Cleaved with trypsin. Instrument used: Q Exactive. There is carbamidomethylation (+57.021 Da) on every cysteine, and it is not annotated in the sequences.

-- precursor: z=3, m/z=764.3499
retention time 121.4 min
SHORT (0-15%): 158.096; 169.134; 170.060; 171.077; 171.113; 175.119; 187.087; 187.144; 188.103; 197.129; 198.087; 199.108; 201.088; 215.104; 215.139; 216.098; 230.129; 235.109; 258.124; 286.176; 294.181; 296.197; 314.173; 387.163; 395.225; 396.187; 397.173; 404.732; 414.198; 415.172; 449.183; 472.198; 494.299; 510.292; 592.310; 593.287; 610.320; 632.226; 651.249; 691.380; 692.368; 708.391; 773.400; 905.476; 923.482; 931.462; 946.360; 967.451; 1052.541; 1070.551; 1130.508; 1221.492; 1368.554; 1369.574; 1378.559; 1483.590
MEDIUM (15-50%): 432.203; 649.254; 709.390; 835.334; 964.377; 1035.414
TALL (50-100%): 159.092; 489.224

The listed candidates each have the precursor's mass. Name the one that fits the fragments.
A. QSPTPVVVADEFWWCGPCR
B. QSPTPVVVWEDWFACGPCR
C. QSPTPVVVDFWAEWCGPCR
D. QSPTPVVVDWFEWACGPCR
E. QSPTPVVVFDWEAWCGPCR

(C)

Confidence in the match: very strong, 99%
Ion assignments: 159.092: imm(W) | 489.224: y4 | 1035.414: y8 | 835.334: y6 | 649.254: y5 | 964.377: y7 | 709.390: b7 | 432.203: y3 | 1221.492: y9 | 258.124: int WA | 175.119: y1 | 610.320: b6 | 1070.551: b10 | 510.292: int PVVVD | 169.134: int PV-CO | 691.380: b7-H2O | 197.129: int PV | 923.482: b9 | 296.197: int PVV | 592.310: b6-H2O | 230.129: int WA-CO | 905.476: b9-H2O | 692.368: b7-NH3 | 1052.541: b10-H2O | 215.104: int VD | 216.098: b2 | 314.173: int VVD | 171.113: int PT-CO | 1483.590: y11 | 397.173: b4-NH3 | 494.299: int PTPVV | 199.108: int PT | 472.198: y4-NH3 | 396.187: b4-H2O | 414.198: b4 | 632.226: y5-NH3 | 188.103: a2 | 946.360: y7-H2O | 415.172: y3-NH3 | 449.183: int DFW | 198.087: b2-H2O | 201.088: int AE | 1368.554: y10